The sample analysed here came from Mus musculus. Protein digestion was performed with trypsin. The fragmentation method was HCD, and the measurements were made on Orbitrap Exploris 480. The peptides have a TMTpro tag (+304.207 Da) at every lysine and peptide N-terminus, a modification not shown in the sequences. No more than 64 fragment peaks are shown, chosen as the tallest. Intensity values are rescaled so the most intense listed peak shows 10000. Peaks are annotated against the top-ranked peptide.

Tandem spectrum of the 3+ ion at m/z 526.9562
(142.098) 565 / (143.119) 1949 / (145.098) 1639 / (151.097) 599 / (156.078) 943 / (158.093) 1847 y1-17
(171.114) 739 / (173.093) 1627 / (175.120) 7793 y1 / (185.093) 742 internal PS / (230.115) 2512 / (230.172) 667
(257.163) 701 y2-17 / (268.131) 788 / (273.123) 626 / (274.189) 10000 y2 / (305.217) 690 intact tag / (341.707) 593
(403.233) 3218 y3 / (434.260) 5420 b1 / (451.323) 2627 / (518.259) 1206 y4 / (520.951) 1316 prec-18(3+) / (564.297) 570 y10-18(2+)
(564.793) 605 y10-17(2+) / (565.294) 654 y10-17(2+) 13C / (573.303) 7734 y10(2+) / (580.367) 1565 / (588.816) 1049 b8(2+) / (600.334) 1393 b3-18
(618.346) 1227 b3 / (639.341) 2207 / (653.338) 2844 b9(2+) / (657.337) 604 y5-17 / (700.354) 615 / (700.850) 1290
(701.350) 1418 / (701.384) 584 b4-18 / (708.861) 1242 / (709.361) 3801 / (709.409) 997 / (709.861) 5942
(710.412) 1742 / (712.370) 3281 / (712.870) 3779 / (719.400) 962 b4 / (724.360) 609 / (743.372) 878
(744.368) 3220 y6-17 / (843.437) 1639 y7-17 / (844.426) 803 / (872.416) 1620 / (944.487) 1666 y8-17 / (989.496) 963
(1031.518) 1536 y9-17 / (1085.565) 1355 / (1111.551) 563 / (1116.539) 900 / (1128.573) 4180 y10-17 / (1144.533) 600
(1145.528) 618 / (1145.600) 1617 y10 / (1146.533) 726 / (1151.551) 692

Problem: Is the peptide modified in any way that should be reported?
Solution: Negative.

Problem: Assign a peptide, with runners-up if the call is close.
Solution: EPSTVSRDEVR
Certainty: firm
Close rivals: none close

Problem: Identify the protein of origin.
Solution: Microtubule-associated protein 2 (Map2, P20357), residues 1454 to 1464.

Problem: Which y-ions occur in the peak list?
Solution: y1, y2, y3, y4 and y10.